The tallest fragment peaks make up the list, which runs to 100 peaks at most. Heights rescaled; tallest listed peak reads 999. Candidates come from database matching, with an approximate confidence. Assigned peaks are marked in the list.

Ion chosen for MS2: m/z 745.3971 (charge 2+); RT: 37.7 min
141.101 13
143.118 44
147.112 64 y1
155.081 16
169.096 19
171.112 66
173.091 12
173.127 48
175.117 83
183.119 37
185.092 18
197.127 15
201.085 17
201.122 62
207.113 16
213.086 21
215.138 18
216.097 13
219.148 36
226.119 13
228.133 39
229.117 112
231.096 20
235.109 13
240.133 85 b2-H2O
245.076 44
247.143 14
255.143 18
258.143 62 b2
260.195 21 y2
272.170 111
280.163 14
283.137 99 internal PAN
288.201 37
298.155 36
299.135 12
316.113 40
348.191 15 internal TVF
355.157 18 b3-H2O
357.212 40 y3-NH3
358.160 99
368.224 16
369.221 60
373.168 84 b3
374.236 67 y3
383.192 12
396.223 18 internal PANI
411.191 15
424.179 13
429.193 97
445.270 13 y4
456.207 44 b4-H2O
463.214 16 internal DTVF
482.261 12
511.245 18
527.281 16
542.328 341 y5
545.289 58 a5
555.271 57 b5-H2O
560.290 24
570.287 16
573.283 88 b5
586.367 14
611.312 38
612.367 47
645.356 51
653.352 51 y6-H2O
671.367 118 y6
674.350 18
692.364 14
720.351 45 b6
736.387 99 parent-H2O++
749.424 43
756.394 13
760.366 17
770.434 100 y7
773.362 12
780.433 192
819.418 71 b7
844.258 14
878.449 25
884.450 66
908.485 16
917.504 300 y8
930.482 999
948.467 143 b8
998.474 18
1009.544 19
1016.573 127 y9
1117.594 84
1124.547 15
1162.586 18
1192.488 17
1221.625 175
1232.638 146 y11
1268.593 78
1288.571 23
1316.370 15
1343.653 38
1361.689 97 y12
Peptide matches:
1) KEDTVFVEPANIK [0.99]
PTMs: none; Elemental formula: C67H108N16O22; Backbone bonds with an ion: 12 of 12; Observed mass: 1488.780 Da; Order not shown by the fragments: none

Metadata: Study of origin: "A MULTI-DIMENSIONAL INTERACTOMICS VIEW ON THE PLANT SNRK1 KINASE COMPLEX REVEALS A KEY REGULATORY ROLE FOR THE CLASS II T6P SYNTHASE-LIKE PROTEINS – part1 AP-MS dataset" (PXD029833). Biological source: Arabidopsis thaliana. Protease: trypsin.